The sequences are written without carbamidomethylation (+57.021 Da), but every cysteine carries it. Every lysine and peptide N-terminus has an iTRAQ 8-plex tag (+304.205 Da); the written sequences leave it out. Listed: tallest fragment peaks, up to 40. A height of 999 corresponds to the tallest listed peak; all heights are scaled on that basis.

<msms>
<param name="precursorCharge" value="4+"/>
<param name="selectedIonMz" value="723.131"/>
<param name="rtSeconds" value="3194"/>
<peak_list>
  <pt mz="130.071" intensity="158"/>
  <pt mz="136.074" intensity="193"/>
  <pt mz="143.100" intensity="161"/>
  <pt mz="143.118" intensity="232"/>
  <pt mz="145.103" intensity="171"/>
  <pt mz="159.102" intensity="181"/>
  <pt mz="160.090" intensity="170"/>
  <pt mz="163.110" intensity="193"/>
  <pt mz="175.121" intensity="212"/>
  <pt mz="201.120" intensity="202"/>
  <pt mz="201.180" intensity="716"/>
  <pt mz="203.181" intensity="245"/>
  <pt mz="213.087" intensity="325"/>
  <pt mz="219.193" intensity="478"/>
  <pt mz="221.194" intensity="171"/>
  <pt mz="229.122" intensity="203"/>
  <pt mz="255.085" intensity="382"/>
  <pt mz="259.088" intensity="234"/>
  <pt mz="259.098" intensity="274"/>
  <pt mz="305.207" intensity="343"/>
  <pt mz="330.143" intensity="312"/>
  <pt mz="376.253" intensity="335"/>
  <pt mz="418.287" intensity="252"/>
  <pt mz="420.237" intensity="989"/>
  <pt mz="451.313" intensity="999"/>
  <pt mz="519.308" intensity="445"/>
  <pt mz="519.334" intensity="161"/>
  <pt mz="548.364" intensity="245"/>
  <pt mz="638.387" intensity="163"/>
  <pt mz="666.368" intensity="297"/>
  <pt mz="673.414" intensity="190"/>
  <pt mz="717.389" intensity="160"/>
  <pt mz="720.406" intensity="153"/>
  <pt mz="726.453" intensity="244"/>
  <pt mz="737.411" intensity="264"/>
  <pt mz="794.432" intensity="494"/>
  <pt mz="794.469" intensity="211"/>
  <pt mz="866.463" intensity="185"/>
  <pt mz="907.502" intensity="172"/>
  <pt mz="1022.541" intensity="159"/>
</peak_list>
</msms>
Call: DVFAGIDPNLDAQVEFGAFQK - 90%
Modifications: only the fixed ones; Formula: C118[13C]14H201N31[15N]2O39; Calculated mass: 2888.5170 Da; Explained intensity: 36%; Backbone bonds with an ion: 9 of 20; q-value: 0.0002; Source protein: Photosystem II CP47 reaction center protein (Ahy_A02g008539, A0A445EEL4); Protein positions: 119-139; Species: Arachis hypogaea; Order taken from the database: P8-A18, F19-Q20
Annotation: 451.313 = y1; 726.453 = y3; 420.237 = b1; 519.308 = b2; 666.368 = b3; 737.411 = b4; 794.432 = b5; 907.502 = b6; 1022.541 = b7; 638.387 = a3

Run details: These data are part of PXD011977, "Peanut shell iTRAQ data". Origin (species): Arachis hypogaea. Proteolysis was carried out with trypsin. The data come from TripleTOF 5600.